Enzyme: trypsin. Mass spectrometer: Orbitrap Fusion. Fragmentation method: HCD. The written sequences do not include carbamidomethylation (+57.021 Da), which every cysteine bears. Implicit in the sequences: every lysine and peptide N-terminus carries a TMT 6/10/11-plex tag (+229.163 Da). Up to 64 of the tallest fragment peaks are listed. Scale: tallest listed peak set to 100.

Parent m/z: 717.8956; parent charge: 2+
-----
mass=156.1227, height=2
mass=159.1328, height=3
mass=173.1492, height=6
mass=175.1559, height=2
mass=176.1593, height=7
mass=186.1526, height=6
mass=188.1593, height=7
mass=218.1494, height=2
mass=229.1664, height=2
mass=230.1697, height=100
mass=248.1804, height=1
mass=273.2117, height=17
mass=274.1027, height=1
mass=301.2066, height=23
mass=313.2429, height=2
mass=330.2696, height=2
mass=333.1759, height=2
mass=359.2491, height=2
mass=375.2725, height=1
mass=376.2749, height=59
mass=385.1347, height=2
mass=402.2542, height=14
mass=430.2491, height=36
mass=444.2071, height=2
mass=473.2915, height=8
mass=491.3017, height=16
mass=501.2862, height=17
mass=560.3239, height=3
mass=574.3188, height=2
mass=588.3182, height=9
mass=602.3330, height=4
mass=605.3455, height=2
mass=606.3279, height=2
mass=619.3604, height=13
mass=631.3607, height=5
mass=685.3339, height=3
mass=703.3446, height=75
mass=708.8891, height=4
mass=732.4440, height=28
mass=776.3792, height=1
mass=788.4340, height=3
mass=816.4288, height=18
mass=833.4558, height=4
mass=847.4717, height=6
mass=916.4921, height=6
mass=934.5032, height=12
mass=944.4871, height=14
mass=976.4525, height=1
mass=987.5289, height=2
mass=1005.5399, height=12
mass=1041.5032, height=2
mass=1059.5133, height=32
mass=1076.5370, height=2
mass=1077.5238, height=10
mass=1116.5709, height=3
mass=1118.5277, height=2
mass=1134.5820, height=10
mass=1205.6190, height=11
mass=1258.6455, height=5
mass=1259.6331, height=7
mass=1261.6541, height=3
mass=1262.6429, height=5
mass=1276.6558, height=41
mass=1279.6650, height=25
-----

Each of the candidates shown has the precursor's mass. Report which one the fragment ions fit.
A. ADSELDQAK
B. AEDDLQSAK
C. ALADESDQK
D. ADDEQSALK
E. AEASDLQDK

AEASDLQDK, option E. b and y ions with a match: 4 for A, 6 for B, 6 for C, 4 for D and 16 for E.

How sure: 0.99
What each peak is:
intact tag 230.1697
b5 703.3446
y1 376.2749
b2 430.2491
b8 1059.5133
y4 732.4440
b1 301.2066
b6 816.4288
b3 501.2862
a1 273.2117
y2 491.3017
b7 944.4871
a2 402.2542
y3 619.3604
y6 934.5032
y7 1005.5399
y8 1134.5820
b4 588.3182
a3 473.2915
y5 847.4717
y6-H2O 916.4921
y3-NH3 602.3330
prec-H2O 2+ 708.8891
a4 560.3239
b5-H2O 685.3339
a6 788.4340
y8-H2O 1116.5709
y7-H2O 987.5289
b8-H2O 1041.5032
SDLQ internal 444.2071
y1-NH3 359.2491
ASD internal 274.1027